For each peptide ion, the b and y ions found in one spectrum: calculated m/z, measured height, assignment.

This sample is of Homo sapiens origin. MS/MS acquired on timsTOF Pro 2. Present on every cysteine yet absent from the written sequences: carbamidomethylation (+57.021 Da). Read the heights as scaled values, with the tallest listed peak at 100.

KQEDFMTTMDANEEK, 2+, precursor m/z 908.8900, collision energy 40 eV
- 501.230 -> 67 "b4"
- 519.241 -> 64 "y4"
- 590.278 -> 100 "y5"
- 648.299 -> 27 "b5"
- 705.305 -> 29 "y6"
- 779.339 -> 69 "b6"
- 836.345 -> 84 "y7"
- 880.387 -> 40 "b7"
- 937.393 -> 58 "y8"
- 981.435 -> 41 "b8"
- 1038.441 -> 55 "y9"
- 1112.475 -> 48 "b9"
- 1169.481 -> 42 "y10"
- 1227.502 -> 30 "b10"
- 1412.582 -> 60 "b12"

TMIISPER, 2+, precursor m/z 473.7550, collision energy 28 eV
- 233.095 -> 60 "b2"
- 346.180 -> 24 "b3"
- 401.214 -> 50 "y3"
- 459.264 -> 37 "b4"
- 488.246 -> 29 "y4"
- 601.330 -> 100 "y5"
- 643.348 -> 64 "b6"
- 714.414 -> 46 "y6"
- 845.455 -> 42 "y7"

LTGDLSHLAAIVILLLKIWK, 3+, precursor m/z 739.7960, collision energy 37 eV
- 546.806 -> 44 "b11++"
- 687.455 -> 43 "y5"
- 709.424 -> 100 "b14++"
- 800.539 -> 26 "y6"
- 913.623 -> 42 "y7"
- 979.521 -> 63 "b10"
- 1002.124 -> 53 "y18++"
- 1026.707 -> 62 "y8"
- 1191.673 -> 37 "b12"

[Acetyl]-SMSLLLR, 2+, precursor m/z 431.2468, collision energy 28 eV
- 288.203 -> 25 "y2"
- 401.287 -> 48 "y3"
- 514.371 -> 39 "y4"
- 601.403 -> 100 "y5"
- 732.444 -> 30 "y6"

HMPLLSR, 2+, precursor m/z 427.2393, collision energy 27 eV
- 269.107 -> 17 "b2"
- 479.243 -> 25 "b4"
- 488.319 -> 48 "y4"
- 585.372 -> 100 "y5"
- 592.328 -> 34 "b5"
- 716.412 -> 69 "y6"

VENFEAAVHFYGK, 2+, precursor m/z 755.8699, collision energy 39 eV
- 343.161 -> 82 "b3"
- 367.198 -> 100 "y3"
- 514.266 -> 73 "y4"
- 619.272 -> 76 "b5"
- 651.325 -> 49 "y5"
- 690.309 -> 47 "b6"
- 750.393 -> 78 "y6"
- 761.346 -> 20 "b7"
- 821.430 -> 99 "y7"
- 860.415 -> 22 "b8"
- 892.468 -> 86 "y8"
- 997.474 -> 44 "b9"
- 1021.510 -> 61 "y9"
- 1144.542 -> 48 "b10"
- 1168.579 -> 31 "y10"
- 1282.621 -> 19 "y11"
- 1307.605 -> 53 "b11"

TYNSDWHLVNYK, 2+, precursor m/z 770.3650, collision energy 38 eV
- 265.118 -> 69 "b2"
- 523.287 -> 95 "y4"
- 636.372 -> 25 "y5"
- 767.299 -> 60 "b6"
- 773.430 -> 63 "y6"
- 904.358 -> 100 "b7"
- 959.510 -> 29 "y7"